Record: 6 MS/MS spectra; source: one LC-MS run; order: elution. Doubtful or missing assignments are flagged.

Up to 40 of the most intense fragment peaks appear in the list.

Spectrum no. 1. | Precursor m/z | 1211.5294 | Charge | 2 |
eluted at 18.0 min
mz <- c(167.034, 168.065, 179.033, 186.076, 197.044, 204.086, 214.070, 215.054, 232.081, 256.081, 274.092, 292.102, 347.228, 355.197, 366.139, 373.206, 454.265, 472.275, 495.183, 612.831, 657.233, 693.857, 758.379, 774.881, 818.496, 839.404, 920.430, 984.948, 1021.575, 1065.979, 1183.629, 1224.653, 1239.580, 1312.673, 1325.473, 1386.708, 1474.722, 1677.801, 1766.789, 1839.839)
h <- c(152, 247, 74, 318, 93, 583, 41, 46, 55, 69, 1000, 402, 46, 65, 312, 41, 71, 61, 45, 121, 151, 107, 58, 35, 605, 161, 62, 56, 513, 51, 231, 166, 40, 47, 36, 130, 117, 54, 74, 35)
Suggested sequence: no peptide assigned
Observed mass: 2421.044 Da

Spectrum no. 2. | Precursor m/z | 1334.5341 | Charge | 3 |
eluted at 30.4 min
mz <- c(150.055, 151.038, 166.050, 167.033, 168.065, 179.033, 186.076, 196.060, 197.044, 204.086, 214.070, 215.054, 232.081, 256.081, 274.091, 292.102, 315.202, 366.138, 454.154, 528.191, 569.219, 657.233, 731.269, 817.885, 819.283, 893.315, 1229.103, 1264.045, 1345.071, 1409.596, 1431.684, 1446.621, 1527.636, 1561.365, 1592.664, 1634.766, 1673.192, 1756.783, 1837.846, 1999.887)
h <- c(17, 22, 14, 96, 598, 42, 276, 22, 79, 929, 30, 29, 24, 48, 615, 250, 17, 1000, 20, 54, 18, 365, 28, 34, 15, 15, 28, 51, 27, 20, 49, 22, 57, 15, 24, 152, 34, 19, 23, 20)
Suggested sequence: no peptide assigned
Observed mass: 4000.580 Da

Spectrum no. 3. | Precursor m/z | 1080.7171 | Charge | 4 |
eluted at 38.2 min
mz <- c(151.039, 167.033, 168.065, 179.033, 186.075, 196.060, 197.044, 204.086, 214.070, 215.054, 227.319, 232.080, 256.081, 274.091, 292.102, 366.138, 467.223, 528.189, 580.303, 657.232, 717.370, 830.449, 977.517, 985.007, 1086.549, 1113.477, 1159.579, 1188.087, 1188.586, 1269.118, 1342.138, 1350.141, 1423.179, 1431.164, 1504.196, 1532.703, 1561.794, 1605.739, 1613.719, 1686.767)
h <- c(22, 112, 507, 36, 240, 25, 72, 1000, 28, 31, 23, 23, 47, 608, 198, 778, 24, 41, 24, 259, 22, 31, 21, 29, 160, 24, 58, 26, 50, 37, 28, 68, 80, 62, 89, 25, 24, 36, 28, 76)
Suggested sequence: TIHDLHLFIENIDFN(HexNAc4Hex5Fuc1NeuAc2)K
How sure: 90%
Calculated mass: 4318.8409 Da
Precursor error: -0.4 ppm
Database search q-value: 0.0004
Observed mass: 4318.839 Da
What each peak is:
ion	m/z
b4	467.22
b5 +L	580.30
b6 +H	717.37
b7 +L	830.45
b8 +F	977.52
b13	1561.79
ox HexNAc-2H2O	168.07
ox HexNAc-H2O	186.08
ox HexNAc	204.09
ox NeuAc-H2O	274.09
ox NeuAc	292.10
ox HexHexNAc	366.14
ox Hex2HexNAc	528.19
ox HexHexNAcNeuAc	657.23
Y0²⁺	985.01
Y1²⁺	1086.55
Y1+Fuc²⁺	1159.58
Y2²⁺	1188.09
Y3²⁺	1269.12
Y4²⁺	1350.14
Y5²⁺	1431.16
Y2²⁺ iso1	1188.59

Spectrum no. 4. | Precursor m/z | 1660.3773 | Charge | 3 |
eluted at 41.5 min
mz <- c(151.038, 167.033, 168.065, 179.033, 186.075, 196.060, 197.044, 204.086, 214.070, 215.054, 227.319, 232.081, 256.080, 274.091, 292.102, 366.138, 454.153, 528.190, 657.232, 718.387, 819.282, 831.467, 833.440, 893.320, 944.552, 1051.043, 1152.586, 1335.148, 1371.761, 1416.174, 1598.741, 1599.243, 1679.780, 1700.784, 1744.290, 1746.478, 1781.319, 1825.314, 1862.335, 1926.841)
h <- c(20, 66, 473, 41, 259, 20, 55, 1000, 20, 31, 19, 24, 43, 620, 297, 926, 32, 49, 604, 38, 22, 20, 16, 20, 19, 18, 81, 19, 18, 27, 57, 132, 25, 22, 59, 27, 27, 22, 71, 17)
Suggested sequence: VLSNNSDANLELINTWVAK plus an N-glycan near 2878 Da; its composition is open
How sure: 90%
Observed mass: 4978.110 Da
What each peak is:
ion	m/z
y6	718.39
y7 +I	831.47
y8 +L	944.55
y12	1371.76
ox HexNAc-2H2O	168.07
ox HexNAc-H2O	186.08
ox HexNAc	204.09
ox NeuAc-H2O	274.09
ox NeuAc	292.10
ox HexHexNAc	366.14
ox Hex2HexNAc	528.19
ox HexHexNAcNeuAc	657.23
Y0²⁺	1051.04
Y1²⁺	1152.59
Y3²⁺	1335.15
Y4²⁺	1416.17

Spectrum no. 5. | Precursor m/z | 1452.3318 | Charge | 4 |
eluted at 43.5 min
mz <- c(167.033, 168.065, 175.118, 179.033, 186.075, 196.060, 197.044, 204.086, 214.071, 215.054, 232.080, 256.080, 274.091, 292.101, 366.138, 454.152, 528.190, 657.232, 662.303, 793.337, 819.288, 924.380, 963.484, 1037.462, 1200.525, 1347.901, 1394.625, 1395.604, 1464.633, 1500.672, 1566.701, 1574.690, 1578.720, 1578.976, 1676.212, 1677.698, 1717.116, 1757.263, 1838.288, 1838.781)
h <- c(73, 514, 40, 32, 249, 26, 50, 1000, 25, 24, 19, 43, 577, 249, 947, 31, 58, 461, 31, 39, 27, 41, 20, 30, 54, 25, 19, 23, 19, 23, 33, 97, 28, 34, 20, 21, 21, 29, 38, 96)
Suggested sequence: DHEN(HexNAc5Hex6NeuAc3)GTGTNTYAALNSVYLMMNNQMR
How sure: 90%
Calculated mass: 5805.2903 Da
Precursor error: +1.3 ppm
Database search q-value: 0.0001
Observed mass: 5805.298 Da
What each peak is:
ion	m/z
y1 +R	175.12
y5	662.30
y6 +M	793.34
y7 +M	924.38
y8 +L	1037.46
y9 +Y	1200.53
y12 +NSV	1500.67
ox HexNAc-2H2O	168.07
ox HexNAc-H2O	186.08
ox HexNAc	204.09
ox NeuAc-H2O	274.09
ox NeuAc	292.10
ox HexHexNAc	366.14
ox Hex2HexNAc	528.19
ox HexHexNAcNeuAc	657.23
Y1²⁺	1574.69
Y2²⁺	1676.21
Y3²⁺	1757.26
Y4²⁺	1838.29
Y4²⁺ iso1	1838.78

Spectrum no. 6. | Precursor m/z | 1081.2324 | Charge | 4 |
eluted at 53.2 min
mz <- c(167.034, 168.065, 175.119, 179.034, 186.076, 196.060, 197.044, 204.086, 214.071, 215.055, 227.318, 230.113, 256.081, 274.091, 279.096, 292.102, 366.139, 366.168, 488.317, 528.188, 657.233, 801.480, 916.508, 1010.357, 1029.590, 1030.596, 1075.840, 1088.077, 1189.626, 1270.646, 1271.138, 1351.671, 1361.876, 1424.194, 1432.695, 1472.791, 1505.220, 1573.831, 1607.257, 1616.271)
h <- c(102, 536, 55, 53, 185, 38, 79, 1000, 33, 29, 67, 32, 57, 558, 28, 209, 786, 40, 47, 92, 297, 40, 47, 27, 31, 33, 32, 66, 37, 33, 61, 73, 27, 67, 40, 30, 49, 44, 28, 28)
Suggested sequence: unassigned
Observed mass: 4320.900 Da

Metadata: The sample: material: plasma. Digestion: trypsin. Peptide fragmentation: HCD.